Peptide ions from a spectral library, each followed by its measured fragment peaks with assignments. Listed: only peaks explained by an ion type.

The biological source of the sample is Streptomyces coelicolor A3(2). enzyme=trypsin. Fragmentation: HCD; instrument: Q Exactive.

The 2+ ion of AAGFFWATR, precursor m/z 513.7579
[101.07]=30 internal AG-CO
[112.09]=20 imm(R-NH3)
[115.09]=306 a2
[120.08]=1000 imm(F)
[129.07]=69 internal AG
[129.11]=27 imm(R)
[143.08]=279 b2
[145.10]=17 internal AT-CO
[155.08]=26 internal AT-H2O
[158.09]=116 y1-NH3
[159.09]=143 imm(W)
[173.09]=21 internal AT
[175.12]=299 y1
[177.10]=182 internal GF-CO
[200.10]=138 b3
[205.10]=65 internal GF
[258.12]=26 internal WA
[259.14]=83 y2-NH3
[267.15]=23 y4++
[276.13]=20 internal AGF
[276.16]=69 y2
[306.16]=28 internal FW-CO
[330.17]=53 y3-NH3
[334.15]=59 internal FW
[347.20]=131 y3
[516.25]=25 y4-NH3
[533.28]=322 y4
[663.32]=19 y5-NH3
[680.34]=332 y5
[827.41]=51 y6
[884.44]=221 y7
[955.46]=23 y8
Confidence: high, 99%

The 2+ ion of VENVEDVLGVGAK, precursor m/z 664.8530
[101.07]=34 internal GA-CO
[102.05]=271 imm(E)
[129.07]=31 internal GA
[129.10]=932 y1-H2O
[130.09]=203 y1-NH3
[143.12]=25 internal LG-CO
[147.11]=267 y1
[157.10]=28 internal GV
[171.11]=24 internal LG
[185.16]=132 internal VL-CO
[186.12]=588 internal NV-CO
[187.11]=103 internal DV-CO
[200.14]=27 y2-H2O
[201.12]=1000 a2
[213.16]=92 internal VL
[214.12]=297 internal NV
[215.10]=103 internal DV
[216.10]=103 internal EN-CO
[218.15]=126 y2
[226.08]=170 internal EN-H2O
[227.07]=53 internal ED-H2O
[229.12]=855 b2
[244.09]=181 internal EN
[245.07]=113 internal ED
[257.16]=75 y3-H2O
[275.17]=557 y3
[285.15]=74 internal GVGA
[315.17]=32 a3
[325.15]=117 b3-H2O
[326.13]=101 b3-NH3
[328.19]=27 internal DVL
[343.16]=604 b3
[374.24]=226 y4
[385.21]=90 internal DVLG
[414.23]=84 y5-NH3
[431.26]=614 y5
[442.23]=75 b4
[458.18]=112 internal NVED
[544.34]=375 y6
[643.41]=227 y7
[758.43]=630 y8
[869.47]=103 y9-H2O
[887.48]=612 y9
[986.54]=188 y10
[1083.57]=57 y11-NH3
[1100.59]=253 y11
Confidence: high, 99%

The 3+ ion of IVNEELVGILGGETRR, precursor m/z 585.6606
[102.06]=169 imm(E)
[112.09]=61 imm(R-NH3)
[143.12]=166 internal GI-CO
[158.09]=42 y1-NH3
[171.11]=41 internal GI
[175.12]=501 y1
[185.16]=1000 a2
[213.16]=266 b2
[214.12]=64 internal VN
[215.14]=106 internal EL-CO
[216.10]=160 internal NE-CO
[226.08]=144 internal NE-H2O
[241.08]=49 internal EE-H2O
[243.13]=108 internal EL
[244.09]=417 internal NE
[259.09]=99 internal EE
[270.18]=45 internal LVG
[355.12]=36 internal NEE-H2O
[373.13]=432 internal NEE
[432.26]=135 y3
[479.77]=167 y9++
[486.22]=134 internal NEEL
[529.30]=192 y10++
[618.33]=32 y5
[650.37]=168 y12++
[650.87]=195 y12++ isotope
[658.32]=185 y6-NH3
[675.35]=66 y6
[714.89]=178 y13++
[763.40]=203 y14-NH3++
[771.41]=206 y7-NH3
[771.91]=929 y14++
[788.43]=107 y7
[812.94]=54 y15-NH3++
[821.44]=229 y15++
[821.95]=265 y15++ isotope
[884.50]=38 y8-NH3
[940.53]=36 y9-H2O
[941.51]=185 y9-NH3
[1040.57]=55 y10-NH3
Confidence: high, 99%